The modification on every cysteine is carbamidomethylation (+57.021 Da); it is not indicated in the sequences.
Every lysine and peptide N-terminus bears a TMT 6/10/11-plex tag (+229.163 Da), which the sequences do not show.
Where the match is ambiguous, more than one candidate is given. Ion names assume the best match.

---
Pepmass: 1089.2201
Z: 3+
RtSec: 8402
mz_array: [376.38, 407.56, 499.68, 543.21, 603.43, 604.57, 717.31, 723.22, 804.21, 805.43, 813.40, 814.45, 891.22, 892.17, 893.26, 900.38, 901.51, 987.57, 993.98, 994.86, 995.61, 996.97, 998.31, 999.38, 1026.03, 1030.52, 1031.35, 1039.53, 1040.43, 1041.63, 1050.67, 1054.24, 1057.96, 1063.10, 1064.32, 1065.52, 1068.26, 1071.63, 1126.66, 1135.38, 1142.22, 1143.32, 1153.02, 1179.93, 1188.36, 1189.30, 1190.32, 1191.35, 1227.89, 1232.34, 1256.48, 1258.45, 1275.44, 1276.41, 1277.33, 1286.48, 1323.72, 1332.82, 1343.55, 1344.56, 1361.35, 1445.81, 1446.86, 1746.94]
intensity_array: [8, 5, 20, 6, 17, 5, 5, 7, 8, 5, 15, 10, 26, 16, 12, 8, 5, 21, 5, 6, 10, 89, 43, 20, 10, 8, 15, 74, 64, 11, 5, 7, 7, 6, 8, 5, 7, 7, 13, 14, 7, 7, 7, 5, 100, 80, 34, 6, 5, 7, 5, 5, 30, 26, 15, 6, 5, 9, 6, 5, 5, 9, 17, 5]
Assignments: 603.43 y4 | 813.40 y6 | 900.38 y7 | 499.68 y8(2+) | 1256.48 y11 | 1343.55 y12 | 1039.53 y19(2+) | 717.31 b4 | 804.21 b5 | 891.22 b6 | 1063.10 b18(2+) | 1135.38 b20(2+) | 1445.81 b27(2+) | 1030.52 y19-18(2+) | 1258.45 b10-17 | 996.97 b17-18(2+) or b17-17(2+) | 1188.36 b9 or y22(2+) | 1275.44 b10 or b23(2+) | 604.57 y4 iso1 | 814.45 y6 iso1 | 892.17 b6 iso1 | 901.51 y7 iso1
Candidate: MQNNSSPSISPNTSFTSDGSPSPLGGIK
ID confidence: 99%
Next best: n/a
Mods: only the fixed ones; Monoisotopic mass: 3264.6338 Da; Intensity explained: 46%; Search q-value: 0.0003; Protein: 5'-3' exoribonuclease 2 (XRN2, Q9H0D6); Residues: 466-493; Measured neutral mass: 3264.638 Da; Order taken from the database: M1-N4, P7-I9, S10-T16, G19-S20, P23-L24, G25-I27

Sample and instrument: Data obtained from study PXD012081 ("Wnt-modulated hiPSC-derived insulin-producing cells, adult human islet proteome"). The biological source of the sample is Homo sapiens. Recorded for this sample: run type: fraction series; material: hiPSC-derived pancreatic endocrine cells and adult pancreatic islets (mixed in TMT pool); extract: basic pH reversed-phase peptide fraction. Proteins were proteolysed with trypsin. The measurements used Orbitrap Fusion as the mass spectrometer and CID for fragmentation. Fragments were measured at unit resolution, so match them within 0.5 m/z.